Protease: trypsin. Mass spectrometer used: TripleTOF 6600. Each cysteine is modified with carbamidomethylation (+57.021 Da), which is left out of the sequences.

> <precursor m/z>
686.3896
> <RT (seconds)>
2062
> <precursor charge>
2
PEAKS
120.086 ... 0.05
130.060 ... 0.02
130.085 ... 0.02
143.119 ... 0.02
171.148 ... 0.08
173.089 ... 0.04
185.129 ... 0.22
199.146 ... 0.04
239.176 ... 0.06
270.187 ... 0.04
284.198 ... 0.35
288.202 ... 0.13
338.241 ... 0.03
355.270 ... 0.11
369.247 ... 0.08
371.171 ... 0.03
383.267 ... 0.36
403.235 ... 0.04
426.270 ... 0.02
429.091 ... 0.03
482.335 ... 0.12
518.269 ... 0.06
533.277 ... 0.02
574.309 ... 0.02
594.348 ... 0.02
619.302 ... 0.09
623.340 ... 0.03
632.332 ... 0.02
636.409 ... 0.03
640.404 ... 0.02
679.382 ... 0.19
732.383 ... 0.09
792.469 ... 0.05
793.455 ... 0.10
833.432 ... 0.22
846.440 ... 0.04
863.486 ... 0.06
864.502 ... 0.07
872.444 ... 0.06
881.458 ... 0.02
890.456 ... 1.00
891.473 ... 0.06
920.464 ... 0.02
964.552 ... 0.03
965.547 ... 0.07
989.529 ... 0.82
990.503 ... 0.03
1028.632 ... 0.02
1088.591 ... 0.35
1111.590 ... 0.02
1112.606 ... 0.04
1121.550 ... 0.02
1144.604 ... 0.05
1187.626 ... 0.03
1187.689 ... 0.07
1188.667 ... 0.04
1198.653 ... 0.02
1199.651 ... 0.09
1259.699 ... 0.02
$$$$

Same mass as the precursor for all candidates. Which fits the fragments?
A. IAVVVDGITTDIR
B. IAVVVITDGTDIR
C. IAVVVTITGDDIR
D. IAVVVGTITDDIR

D, i.e. IAVVVGTITDDIR. Matching b and y ions: 9 for A, 9 for B, 9 for C and 13 for D.

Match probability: 90%
Peak assignments:
mz,ion
185.129,b2+
199.146,int. VV
284.198,b3+
288.202,y2+
355.270,a4+
383.267,b4+
403.235,y3+
482.335,b5+
619.302,y5+
640.404,b7+
732.383,y6+
833.432,y7+
872.444,y8-H2O+
890.456,y8+
989.529,y9+
1088.591,y10+